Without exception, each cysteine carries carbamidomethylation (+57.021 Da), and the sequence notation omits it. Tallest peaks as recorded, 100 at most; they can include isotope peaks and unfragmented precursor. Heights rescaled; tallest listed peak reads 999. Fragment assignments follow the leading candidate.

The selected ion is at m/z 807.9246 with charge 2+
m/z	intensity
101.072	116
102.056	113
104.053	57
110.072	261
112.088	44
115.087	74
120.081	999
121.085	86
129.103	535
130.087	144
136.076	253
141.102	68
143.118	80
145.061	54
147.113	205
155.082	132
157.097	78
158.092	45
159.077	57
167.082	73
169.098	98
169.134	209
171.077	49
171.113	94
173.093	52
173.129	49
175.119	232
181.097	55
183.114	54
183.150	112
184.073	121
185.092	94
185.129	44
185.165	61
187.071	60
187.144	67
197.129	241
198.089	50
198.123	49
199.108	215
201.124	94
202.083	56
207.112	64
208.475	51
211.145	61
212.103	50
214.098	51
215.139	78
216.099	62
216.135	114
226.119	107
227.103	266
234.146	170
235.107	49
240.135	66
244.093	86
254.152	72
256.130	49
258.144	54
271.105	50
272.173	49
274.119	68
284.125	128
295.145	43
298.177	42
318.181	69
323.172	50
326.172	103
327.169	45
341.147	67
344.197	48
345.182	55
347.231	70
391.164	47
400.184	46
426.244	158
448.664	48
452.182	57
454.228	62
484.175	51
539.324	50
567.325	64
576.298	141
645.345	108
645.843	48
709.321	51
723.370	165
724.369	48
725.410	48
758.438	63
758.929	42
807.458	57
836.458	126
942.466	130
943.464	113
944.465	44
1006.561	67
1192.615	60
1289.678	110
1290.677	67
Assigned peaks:
| m/z | ion |
|---|---|
| 147.11 | y1 |
| 234.15 | y2 |
| 347.23 | y3 |
| 576.30 | y6 |
| 723.37 | y7 |
| 836.46 | y8 |
| 1006.56 | y10 |
| 1192.62 | y12 |
| 1289.68 | y13 |
| 645.35 | y13^2 |
| 197.13 | b2 |
| 326.17 | b3 |
| 129.10 | y1-H2O |
| 130.09 | y1-NH3 |
| 216.14 | y2-H2O |
| 169.13 | a2 |
| 298.18 | a3 |
| 244.09 | internal GEG |
| 284.13 | internal EPG |
| 318.18 | internal LFG |
| 341.15 | internal PGEG |
| 454.23 | internal PGEGL |
| 102.06 | Imm-E |
| 120.08 | Imm-F |
| 121.09 | Imm-F 13C |
| 645.84 | y13^2 13C |
| 724.37 | y7 13C |
| 1290.68 | y13 13C |
Interpretation: VPEPGEGLLFGGDLSK
Probability correct: 99%
Monoisotopic mass: 1613.8301 Da | Explained intensity: 44% | Bonds covered: 10 of 15 | Protein: Carbamoyl phosphate synthase arginine-specific large chain, mitochondrial (arg-3, Q7SH52) | Protein's organism: Neurospora crassa

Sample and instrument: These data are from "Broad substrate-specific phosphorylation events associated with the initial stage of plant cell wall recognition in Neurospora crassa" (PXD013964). The sample analysed here came from Neurospora crassa. The sample: strain: FGSC 2489; genotype: wild type; medium: Vogel's salts, pre-grown on 2% sucrose; treatment: glucomannodextrins; dose: 2 mM; time: 2 minute; extract: IMAC phosphopeptide enrichment. Digestion protease: trypsin. The spectra were recorded on Q Exactive.